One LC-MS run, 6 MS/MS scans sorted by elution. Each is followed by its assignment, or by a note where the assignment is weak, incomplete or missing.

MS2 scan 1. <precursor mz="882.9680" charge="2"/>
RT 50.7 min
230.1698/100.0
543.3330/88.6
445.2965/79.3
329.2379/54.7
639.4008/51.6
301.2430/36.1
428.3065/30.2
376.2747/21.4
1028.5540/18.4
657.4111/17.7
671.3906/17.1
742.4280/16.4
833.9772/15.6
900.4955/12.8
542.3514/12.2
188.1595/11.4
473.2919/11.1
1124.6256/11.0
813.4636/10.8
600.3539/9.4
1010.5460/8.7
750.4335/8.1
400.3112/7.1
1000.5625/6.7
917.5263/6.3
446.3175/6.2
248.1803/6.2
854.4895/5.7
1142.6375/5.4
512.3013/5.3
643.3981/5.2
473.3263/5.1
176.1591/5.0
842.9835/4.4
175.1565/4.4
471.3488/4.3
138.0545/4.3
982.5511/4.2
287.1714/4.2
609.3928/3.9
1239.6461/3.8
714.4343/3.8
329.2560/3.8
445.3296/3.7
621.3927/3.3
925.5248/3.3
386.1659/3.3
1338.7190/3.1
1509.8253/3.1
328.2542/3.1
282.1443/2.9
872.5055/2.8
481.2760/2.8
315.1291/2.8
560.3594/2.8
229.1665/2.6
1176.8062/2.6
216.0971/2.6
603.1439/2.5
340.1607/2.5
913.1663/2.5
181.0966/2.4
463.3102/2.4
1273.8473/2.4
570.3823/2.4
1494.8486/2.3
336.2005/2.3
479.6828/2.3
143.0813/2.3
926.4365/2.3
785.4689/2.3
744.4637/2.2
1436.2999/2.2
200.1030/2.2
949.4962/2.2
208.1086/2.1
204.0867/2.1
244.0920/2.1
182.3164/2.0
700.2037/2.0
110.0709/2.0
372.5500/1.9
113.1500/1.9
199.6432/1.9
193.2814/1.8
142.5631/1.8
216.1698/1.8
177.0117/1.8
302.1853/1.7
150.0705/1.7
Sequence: (tmt)-VVN(deam)GAAAS(ph)QPPSK(tmt) [fairly high]
Formula: C68[13C]8H128N17[15N]2O26P
Measured neutral mass: 1763.921 Da
Order not fixed by the main ion series: none
Assigned peaks: 230.1698 [cleaved tag], 543.3330 [b3], 445.2965 [y2-H2O], 329.2379 [b1], 639.4008 [y4-H2O], 301.2430 [a1], 428.3065 [b2], 376.2747 [y1], 657.4111 [y4], 671.3906 [b5], 742.4280 [b6], 833.9772 [prec-H3PO4++], 542.3514 [y3-H2O], 1124.6256 [y10-H3PO4], 813.4636 [b7], 600.3539 [b4], 1010.5460 [b9-H3PO4], 400.3112 [a2], 854.4895 [y6-H3PO4], 643.3981 [a5], 1239.6461 [y11-H3PO4], 714.4343 [a6], 925.5248 [y7-H3PO4], 1338.7190 [y12-H3PO4], 282.1443 [internal PPS], 315.1291 [internal N(deam)GAA], 560.3594 [y3], 463.3102 [y2], 143.0813 [internal AA], 785.4689 [y5], 200.1030 [internal GAA], 244.0920 [internal N(deam)GA]

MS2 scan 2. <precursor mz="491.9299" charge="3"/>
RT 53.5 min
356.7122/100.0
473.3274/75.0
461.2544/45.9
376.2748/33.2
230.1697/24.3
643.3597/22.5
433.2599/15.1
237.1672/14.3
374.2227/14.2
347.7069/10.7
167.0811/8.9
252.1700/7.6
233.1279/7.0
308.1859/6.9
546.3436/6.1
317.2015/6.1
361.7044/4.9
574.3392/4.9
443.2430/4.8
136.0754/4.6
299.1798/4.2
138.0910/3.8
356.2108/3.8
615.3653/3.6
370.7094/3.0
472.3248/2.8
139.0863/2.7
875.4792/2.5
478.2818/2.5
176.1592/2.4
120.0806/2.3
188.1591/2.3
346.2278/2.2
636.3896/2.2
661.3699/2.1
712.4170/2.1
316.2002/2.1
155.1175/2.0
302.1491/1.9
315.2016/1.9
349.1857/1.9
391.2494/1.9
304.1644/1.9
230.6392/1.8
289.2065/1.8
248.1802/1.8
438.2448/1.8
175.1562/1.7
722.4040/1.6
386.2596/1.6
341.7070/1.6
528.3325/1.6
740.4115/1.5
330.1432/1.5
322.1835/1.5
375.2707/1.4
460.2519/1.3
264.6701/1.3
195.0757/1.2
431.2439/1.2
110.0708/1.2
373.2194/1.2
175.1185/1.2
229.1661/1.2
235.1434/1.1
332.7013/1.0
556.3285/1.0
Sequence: (tmt)-SGSIS(ph)PYPK(tmt) [high]
Formula: C58[13C]8H107N12[15N]2O21P
Measured neutral mass: 1472.768 Da
Order not fixed by the main ion series: S5-P6
Assigned peaks: 473.3274 [y2], 461.2544 [b3], 376.2748 [y1], 230.1697 [cleaved tag], 643.3597 [b5-H3PO4], 433.2599 [a3], 237.1672 [y2++], 374.2227 [b2], 546.3436 [a4], 317.2015 [b1], 574.3392 [b4], 443.2430 [b3-H2O], 136.0754 [Y immonium], 356.2108 [b2-H2O], 346.2278 [a2], 636.3896 [y3], 289.2065 [a1], 740.4115 [b6-H3PO4], 556.3285 [b4-H2O]

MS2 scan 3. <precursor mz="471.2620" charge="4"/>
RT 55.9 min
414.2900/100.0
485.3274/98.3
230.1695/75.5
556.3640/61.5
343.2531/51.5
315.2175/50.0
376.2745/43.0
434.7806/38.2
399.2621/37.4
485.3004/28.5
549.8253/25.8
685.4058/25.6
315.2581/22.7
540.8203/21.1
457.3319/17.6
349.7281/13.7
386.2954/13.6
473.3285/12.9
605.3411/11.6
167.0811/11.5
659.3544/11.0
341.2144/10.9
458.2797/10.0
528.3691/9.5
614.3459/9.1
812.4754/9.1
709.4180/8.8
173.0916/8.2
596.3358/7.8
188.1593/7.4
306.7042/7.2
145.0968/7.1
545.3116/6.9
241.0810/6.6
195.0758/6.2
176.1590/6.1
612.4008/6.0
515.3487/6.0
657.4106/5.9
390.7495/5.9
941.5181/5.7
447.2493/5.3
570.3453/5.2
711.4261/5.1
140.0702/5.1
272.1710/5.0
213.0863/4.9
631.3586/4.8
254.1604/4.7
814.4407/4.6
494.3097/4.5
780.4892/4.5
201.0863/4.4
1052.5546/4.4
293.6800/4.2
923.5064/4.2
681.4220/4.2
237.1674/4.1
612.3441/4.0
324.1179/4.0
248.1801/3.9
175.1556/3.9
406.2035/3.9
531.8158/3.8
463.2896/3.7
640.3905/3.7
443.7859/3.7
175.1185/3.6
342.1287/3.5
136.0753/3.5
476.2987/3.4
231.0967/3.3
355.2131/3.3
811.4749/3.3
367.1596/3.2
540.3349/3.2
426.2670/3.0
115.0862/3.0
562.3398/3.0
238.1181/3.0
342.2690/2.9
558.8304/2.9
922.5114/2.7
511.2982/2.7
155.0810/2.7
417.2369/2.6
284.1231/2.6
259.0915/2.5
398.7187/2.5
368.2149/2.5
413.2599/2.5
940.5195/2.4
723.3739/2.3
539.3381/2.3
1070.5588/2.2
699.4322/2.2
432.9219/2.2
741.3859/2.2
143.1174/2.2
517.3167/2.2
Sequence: (tmt)-LAAAEETAVS(ph)PRK(tmt) with an M+1 precursor [fairly high]
Formula: C73[13C]8H140N19[15N]2O27P
Measured neutral mass: 1881.019 Da (M+1 peak)
Order not fixed by the main ion series: T7-V9, P11-R12
Assigned peaks: 414.2900 [b2], 485.3274 [b3], 230.1695 [cleaved tag], 556.3640 [b4], 343.2531 [b1], 315.2175 [y3++], 376.2745 [y1], 434.7806 [y6-H3PO4++], 399.2621 [y5-H3PO4++], 485.3004 [y7-H3PO4++], 549.8253 [y8-H3PO4++], 685.4058 [b5], 315.2581 [a1], 457.3319 [a3], 349.7281 [y4-H3PO4++], 386.2954 [a2], 528.3691 [a4], 614.3459 [y9-H3PO4++], 173.0916 [internal TA], 306.7042 [y3-NH3++], 145.0968 [internal TA-CO], 241.0810 [internal EE-H2O], 612.4008 [y3-NH3], 515.3487 [y2-NH3], 657.4106 [a5], 213.0863 [internal ET-H2O], 254.1604 [internal PR], 814.4407 [b6], 201.0863 [internal AE], 231.0967 [internal ET], 155.0810 [internal TA-H2O], 259.0915 [internal EE], 398.7187 [y4++]

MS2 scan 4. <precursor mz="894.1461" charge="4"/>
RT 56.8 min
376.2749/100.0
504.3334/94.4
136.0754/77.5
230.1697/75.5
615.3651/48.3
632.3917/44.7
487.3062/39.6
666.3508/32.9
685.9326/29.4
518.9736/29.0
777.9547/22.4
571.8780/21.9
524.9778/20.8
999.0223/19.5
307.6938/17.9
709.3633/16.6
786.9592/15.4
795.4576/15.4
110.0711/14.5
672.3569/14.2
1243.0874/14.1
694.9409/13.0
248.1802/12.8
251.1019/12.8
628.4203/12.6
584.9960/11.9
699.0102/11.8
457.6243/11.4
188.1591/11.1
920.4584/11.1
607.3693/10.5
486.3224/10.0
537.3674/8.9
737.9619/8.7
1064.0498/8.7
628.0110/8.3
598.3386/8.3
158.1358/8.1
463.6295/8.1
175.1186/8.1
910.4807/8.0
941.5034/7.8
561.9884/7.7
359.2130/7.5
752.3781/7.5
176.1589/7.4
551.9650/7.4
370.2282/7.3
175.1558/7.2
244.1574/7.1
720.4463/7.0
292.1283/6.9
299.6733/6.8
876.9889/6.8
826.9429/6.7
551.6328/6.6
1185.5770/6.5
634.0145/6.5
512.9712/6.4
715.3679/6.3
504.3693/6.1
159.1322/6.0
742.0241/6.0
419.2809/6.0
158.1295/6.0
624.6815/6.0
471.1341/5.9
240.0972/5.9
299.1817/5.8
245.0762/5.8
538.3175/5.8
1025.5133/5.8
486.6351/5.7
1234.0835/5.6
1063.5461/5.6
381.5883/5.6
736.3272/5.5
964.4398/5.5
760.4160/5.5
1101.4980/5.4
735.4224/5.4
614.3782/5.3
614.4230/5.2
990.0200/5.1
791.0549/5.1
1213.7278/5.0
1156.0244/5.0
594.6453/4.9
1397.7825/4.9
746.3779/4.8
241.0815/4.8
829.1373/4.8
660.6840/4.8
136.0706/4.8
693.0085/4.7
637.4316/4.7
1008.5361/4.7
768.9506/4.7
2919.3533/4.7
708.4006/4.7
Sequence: (tmt)-EK(tmt)K(tmt)S(ph)LDS(ph)DES(ph)EDEEDDYQQK(tmt) [high]
Formula: C129[13C]16H232N29[15N]4O64P3
Measured neutral mass: 3572.555 Da
Order not fixed by the main ion series: S4-E14
Assigned peaks: 376.2749 [y1], 504.3334 [y2], 136.0754 [Y immonium], 230.1697 [cleaved tag], 615.3651 [y3-NH3], 632.3917 [y3], 487.3062 [y2-NH3], 685.9326 [b6-H3PO4++], 571.8780 [b4-H3PO4++], 795.4576 [y4], 628.4203 [b5-H3PO4++], 486.3224 [y2-H2O], 537.3674 [b3++], 910.4807 [y5], 359.2130 [b1], 244.1574 [y2-NH3++], 292.1283 [internal YQ], 826.9429 [b8-H3PO4++], 245.0762 [internal DE], 1025.5133 [y6], 614.3782 [y3-H2O]

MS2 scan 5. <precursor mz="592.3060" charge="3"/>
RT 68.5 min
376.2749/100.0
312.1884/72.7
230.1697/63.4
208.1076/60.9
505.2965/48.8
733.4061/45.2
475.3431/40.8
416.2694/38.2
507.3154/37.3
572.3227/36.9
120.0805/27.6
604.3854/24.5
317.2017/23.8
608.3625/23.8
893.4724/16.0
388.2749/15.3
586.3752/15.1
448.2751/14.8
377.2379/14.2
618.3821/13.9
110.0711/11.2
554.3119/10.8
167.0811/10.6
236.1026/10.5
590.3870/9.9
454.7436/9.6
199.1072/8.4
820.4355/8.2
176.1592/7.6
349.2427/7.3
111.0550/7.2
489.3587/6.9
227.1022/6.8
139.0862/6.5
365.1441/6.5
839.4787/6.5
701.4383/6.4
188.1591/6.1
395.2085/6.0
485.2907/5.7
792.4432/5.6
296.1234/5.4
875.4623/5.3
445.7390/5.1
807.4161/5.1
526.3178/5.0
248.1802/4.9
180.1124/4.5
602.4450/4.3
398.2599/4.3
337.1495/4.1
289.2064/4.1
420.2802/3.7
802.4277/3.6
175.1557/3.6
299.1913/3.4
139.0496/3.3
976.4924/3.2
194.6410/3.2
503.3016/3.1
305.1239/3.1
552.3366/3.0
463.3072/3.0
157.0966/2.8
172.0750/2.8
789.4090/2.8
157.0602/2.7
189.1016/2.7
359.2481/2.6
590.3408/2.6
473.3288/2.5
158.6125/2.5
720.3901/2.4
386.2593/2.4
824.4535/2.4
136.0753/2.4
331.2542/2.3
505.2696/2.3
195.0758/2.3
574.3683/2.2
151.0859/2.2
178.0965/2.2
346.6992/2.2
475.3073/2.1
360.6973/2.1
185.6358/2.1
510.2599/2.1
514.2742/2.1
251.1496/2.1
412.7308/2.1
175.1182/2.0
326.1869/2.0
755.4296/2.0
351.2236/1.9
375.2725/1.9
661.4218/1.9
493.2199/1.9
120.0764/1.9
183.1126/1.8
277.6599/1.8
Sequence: (tmt)-FAGIDSSS(ph)PEVK(tmt) [medium] / (tmt)-FAGIDSS(ph)SPEVK(tmt) [very low]
The doubt is over which residue is modified.
Measured neutral mass: 1773.896 Da
Assigned peaks for the leading candidate: 376.2749 [y1], 230.1697 [cleaved tag], 505.2965 [b3], 733.4061 [b5], 475.3431 [y2], 120.0805 [F immonium], 604.3854 [y3], 586.3752 [y3-H2O], 448.2751 [b2], 377.2379 [b1], 618.3821 [b4], 590.3870 [a4], 820.4355 [b6], 349.2427 [a1], 701.4383 [y4], 792.4432 [a6], 420.2802 [a2], 802.4277 [b6-H2O], 976.4924 [b8-H3PO4], 359.2481 [y1-NH3], 351.2236 [y4++]

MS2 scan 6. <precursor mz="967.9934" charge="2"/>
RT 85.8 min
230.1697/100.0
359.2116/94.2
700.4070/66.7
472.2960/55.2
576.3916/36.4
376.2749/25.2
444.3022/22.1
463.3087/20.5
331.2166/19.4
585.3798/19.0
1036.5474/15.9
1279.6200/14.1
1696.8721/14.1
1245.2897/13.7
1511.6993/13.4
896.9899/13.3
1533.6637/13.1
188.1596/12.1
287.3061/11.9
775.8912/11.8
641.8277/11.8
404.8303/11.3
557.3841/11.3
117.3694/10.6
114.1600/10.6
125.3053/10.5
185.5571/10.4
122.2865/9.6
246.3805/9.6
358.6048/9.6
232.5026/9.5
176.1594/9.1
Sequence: (tmt)-ELLDTS(ph)FEDLSK(tmt) [fairly high] / (tmt)-ELLDT(ph)SFEDLSK(tmt) [very low]
The doubt is over which residue is modified.
Formula: C77[13C]8H138N15[15N]2O31P
Measured neutral mass: 1933.972 Da
Order not fixed by the main ion series: T5-D9
Assigned peaks for the leading candidate: 230.1697 [cleaved tag], 359.2116 [b1], 700.4070 [b4], 472.2960 [b2], 576.3916 [y3], 376.2749 [y1], 444.3022 [a2], 463.3087 [y2], 331.2166 [a1], 585.3798 [b3], 1036.5474 [y7-H3PO4], 557.3841 [a3]

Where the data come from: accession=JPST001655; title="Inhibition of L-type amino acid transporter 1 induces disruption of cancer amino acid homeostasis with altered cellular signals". The sample analysed here came from Homo sapiens. Tryptic phosphopeptides enriched by Fe(III)-IMAC, TMT 10-plex labeled, mixed, high pH C18 fractionated; nano LC-MS/MS on Q Exactive, MS2-based TMT quantitation. Proteins were subjected to digestion with trypsin. Measurements were performed with Q Exactive as the instrument.